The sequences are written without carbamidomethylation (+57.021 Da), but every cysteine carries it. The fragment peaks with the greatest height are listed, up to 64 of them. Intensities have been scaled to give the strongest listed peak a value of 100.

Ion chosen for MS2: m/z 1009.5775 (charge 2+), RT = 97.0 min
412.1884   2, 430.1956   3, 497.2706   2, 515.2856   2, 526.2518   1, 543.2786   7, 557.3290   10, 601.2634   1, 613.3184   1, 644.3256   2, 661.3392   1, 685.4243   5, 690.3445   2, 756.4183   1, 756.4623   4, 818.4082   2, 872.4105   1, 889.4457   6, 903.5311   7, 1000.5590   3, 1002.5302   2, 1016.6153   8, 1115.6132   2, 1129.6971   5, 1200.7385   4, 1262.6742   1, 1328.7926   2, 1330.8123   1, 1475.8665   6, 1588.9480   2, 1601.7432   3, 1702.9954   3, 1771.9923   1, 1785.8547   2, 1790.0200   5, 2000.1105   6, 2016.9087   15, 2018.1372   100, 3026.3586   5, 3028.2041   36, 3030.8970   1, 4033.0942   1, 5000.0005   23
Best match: DLSNIFQAILFAKPEAIK, near certain
Mods: none; Calculated monoisotopic mass: 2017.1248 Da; Explained intensity: 66%; Residues whose order the peaks leave open: D1-L2, P14-K18
Matched peaks:
b4-H2O 412.1884
b4 430.1956
a5 515.2856
b5-NH3 526.2518
b5 543.2786
y5 557.3290
y6 685.4243
b6 690.3445
y7 756.4623
b7 818.4082
b8-NH3 872.4105
b8 889.4457
y8 903.5311
parent-H2O++ 1000.5590
b9 1002.5302
y9 1016.6153
b10 1115.6132
y10 1129.6971
y11 1200.7385
b11 1262.6742
y12 1328.7926
y13 1475.8665
y14 1588.9480
y15 1702.9954
y16-H2O 1771.9923
y16 1790.0200
parent 2018.1372

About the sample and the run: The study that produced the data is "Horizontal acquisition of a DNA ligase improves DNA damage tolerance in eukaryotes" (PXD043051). The material is from Adineta vaga. Sample conditions: material: whole animal soluble protein extract. Digestion: trypsin. The peptides were measured on timsTOF Pro.